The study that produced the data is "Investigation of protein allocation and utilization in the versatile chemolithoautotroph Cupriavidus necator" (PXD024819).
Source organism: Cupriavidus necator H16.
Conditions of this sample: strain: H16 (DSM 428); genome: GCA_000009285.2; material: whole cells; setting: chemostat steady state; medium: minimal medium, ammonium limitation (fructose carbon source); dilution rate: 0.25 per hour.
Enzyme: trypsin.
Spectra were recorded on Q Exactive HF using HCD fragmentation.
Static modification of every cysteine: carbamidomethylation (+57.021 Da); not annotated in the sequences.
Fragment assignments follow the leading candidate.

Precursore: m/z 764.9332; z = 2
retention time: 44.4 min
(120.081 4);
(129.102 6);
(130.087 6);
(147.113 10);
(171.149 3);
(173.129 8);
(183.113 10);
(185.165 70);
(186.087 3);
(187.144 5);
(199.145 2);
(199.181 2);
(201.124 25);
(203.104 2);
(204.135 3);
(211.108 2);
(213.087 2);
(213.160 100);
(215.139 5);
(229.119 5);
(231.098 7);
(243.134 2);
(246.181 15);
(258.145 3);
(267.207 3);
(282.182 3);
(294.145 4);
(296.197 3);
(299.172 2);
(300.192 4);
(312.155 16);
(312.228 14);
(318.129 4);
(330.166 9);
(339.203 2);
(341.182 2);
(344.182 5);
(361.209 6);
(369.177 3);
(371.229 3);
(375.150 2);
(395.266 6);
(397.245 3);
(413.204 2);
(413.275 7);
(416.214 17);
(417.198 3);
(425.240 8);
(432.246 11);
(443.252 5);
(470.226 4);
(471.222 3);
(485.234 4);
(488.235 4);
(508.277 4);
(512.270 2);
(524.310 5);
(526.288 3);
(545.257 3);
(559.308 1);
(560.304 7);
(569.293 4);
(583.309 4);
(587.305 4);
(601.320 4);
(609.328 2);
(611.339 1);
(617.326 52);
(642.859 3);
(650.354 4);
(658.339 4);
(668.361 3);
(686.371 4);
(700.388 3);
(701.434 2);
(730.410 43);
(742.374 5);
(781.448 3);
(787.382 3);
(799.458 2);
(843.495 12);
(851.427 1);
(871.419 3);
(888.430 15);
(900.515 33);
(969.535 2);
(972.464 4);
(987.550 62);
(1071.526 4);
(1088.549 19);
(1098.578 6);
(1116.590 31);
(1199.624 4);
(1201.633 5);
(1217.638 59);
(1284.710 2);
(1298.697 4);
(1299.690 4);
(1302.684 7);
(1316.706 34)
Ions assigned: 129.10 is y1-H2O, 130.09 is y1-NH3, 147.11 is y1, 171.15 is internal-VV-CO, 173.13 is internal-VT-CO, 183.11 is internal-VT-H2O, 185.17 is a2, 186.09 is internal-GQ, 199.15 is internal-VV, 201.12 is internal-VT, 203.10 is internal-TE-CO, 213.09 is internal-TE-H2O, 213.16 is b2, 231.10 is internal-TE, 246.18 is y2, 258.15 is internal-SGI, 282.18 is internal-VVT-H2O, 299.17 is internal-LGQ, 300.19 is internal-VVT, 312.23 is b3, 318.13 is internal-TES, 344.18 is y3-NH3, 361.21 is y3, 371.23 is internal-SGIL, 375.15 is internal-TESG, 395.27 is b4-H2O, 413.28 is b4, 417.20 is internal-VTES, 432.25 is y4, 524.31 is b5-H2O, 560.30 is y5, 609.33 is y12++, 611.34 is b6-H2O, 617.33 is y6, 668.36 is b7-H2O, 686.37 is b7, 730.41 is y7, 781.45 is b8-H2O, 799.46 is b8, 843.50 is y8, 900.52 is y9, 969.54 is y10-H2O, 987.55 is y10, 1098.58 is y11-H2O, 1116.59 is y11, 1199.62 is y12-H2O, 1217.64 is y12, 1298.70 is y13-H2O, 1299.69 is y13-NH3, 1316.71 is y13
Candidate peptides:
1. LVVTESGILGQADVK	0.99
PTMs: none
Error: +0.7 ppm
Backbone bonds with an ion: 13 of 14
Neutral mass: 1527.852 Da
Order taken from the database: L1-V2
Likely co-fragmented peptide: EVTITVTELEPDGK, 2+, precursor 765.90. Ions: 204.14 is y2, 229.12 is b2, 330.17 is b3, 416.21 is y4, 443.25 is b4, 545.26 is y5, 658.34 is y6, 787.38 is y7, 888.43 is y8, 1088.55 is y10, 1201.63 is y11, 1302.68 is y12